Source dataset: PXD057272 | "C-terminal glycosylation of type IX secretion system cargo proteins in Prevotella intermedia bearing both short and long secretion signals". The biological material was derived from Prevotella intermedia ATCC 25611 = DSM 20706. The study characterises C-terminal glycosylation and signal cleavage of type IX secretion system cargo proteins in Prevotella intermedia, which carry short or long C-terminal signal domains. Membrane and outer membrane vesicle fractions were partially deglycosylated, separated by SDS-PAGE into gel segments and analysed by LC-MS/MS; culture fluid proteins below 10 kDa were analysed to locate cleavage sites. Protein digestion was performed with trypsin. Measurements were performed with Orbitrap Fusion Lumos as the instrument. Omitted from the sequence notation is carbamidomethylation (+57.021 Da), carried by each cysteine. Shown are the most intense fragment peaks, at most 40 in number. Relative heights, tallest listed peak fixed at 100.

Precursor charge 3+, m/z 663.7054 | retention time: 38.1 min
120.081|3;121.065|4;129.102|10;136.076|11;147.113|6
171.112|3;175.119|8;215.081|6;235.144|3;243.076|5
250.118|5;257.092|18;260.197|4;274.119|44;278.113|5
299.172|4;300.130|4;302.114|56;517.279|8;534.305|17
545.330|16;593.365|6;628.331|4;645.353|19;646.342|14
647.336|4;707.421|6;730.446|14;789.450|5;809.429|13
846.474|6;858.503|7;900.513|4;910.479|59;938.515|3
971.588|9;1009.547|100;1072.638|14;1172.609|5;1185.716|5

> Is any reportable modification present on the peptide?
None.

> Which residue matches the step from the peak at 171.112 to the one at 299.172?
The spacing comes out at 128.060. That corresponds to glutamine (Q), residue mass 128.059.

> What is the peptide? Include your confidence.
IGQNYDLLTLQGKPTSIK
ID confidence: 0.99
Alternative assignments: none close

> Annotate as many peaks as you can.
147.113,y1
260.197,y2
545.330,y5
730.446,y7
858.503,y8
971.588,y9
1072.638,y10
1185.716,y11
593.365,y11^2
707.421,y13^2
938.515,y17^2
171.112,b2
299.172,b3
129.102,y1-18
300.130,internal GQN
136.076,immonium Y